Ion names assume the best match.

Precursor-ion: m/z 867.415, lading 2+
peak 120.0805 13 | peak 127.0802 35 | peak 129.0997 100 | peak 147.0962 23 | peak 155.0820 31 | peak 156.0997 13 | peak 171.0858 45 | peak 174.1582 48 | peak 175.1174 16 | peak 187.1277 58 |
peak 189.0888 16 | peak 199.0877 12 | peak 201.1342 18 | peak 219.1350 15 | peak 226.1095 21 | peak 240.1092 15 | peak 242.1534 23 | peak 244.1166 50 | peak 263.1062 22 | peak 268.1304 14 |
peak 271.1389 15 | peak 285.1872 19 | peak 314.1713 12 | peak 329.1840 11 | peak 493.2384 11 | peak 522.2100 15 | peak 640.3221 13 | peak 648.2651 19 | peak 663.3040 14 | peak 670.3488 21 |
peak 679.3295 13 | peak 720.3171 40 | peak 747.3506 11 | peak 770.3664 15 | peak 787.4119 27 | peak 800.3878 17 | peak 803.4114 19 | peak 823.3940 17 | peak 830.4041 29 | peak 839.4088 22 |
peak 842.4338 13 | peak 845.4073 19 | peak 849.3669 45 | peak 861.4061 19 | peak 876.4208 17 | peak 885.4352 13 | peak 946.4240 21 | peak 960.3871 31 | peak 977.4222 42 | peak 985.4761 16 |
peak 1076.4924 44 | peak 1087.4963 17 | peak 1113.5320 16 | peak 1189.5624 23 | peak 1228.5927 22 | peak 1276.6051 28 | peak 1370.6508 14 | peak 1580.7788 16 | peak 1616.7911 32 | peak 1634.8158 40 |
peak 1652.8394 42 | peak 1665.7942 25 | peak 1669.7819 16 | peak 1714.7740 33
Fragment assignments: y6 663.3040, y7 720.3171, y8 849.3669, y9 977.4222, y10 1076.4924, y11 1189.5624, y12 1276.6051, b3 329.1840, y9-NH3 960.3871, b6-H2O 640.3221
Matches: {"TINESLVQEGGSENEK": "almost certain, 99%"}
Elemental formula: C70H116N20O31 | Cleavages seen: 8 of 15 | Measured neutral mass: 1732.815 Da | Cleavage: one end was not made by the enzyme | Residues whose order the peaks leave open: T1-N3, G11-K16

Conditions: The proteins were cleaved with trypsin.